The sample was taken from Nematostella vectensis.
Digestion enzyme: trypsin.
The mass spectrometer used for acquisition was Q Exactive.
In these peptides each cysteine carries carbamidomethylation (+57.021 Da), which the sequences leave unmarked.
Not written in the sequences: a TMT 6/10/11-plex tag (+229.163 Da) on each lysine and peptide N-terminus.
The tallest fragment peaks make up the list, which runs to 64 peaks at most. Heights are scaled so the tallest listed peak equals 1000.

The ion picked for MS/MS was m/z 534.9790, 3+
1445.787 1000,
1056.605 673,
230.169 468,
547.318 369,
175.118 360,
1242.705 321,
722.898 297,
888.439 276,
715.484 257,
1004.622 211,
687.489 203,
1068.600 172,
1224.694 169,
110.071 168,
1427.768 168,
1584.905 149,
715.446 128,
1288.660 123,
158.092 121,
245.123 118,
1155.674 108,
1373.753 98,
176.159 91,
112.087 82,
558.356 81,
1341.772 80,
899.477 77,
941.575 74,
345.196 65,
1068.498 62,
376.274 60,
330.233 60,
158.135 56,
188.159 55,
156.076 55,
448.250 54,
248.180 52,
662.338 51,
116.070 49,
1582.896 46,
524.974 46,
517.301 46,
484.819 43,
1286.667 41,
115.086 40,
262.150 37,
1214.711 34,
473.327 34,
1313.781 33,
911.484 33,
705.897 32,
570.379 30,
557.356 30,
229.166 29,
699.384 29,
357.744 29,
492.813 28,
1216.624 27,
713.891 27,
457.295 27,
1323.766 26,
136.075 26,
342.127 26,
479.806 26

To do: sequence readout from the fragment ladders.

Precursor m/z 534.9790 at 3+ works out to 1601.915 Da neutral mass.

y ladder as read from the C-terminus, with water plus a proton (19.018) as the base:
y1 175.118: +156.100 = R
y2 262.150: +87.032 = S
y4 448.250: +186.100 = a gap that may be S + V (this step gives no order)
y5 547.318: +99.068 = V
y6 662.338: +115.020 = D
y8 888.439: +226.101 = a gap that may be E + P (this step gives no order)
From the last y ion to the whole peptide (MH+): 714.48 = a gap that may be K(+229.16) + Q, after taking off the terminal +229.16 (this step gives no order)

Start at 1.007 (a proton) and follow the b series from the N-terminus:
b2 715.484: +714.477 = a gap that may be K(+229.16) + Q, after taking off the terminal +229.16 (this step gives no order)
b4 941.575: +226.091 = a gap that may be E + P (this step gives no order)
b5 1056.605: +115.030 = D
b6 1155.674: +99.069 = V
b7 1242.705: +87.031 = S
b8 1341.772: +99.067 = V
What is left from the last b ion to MH+ less water: 243.14 = a gap that may be R + S (this step gives no order)

Result: {714.477}{226.091}DVSVSR, incomplete where a mass is shown.

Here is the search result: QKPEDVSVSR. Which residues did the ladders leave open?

- [TMT6plex]-QK[TMT6plex]: calculated 714.479, observed 714.477
- PE: calculated 226.095, observed 226.091
Peptide mass: 1601.914 Da (calculated).

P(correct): 99%
Assigned peaks: 112.087 (R-NH3 immonium) | 158.092 (y1-NH3+) | 175.118 (y1+) | 230.169 (intact tag) | 245.123 (y2-NH3+) | 262.150 (y2+) | 330.233 (a1+) | 342.127 (int. PED) | 448.250 (y4+) | 547.318 (y5+) | 662.338 (y6+) | 687.489 (a2+) | 699.384 (int. KPED) | 705.897 (b9-H2O++) | 715.484 (b2+) | 888.439 (y8+) | 941.575 (b4+) | 1056.605 (b5+) | 1155.674 (b6+) | 1214.711 (a7+) | 1224.694 (b7-H2O+) | 1242.705 (b7+) | 1313.781 (a8+) | 1323.766 (b8-H2O+) | 1341.772 (b8+)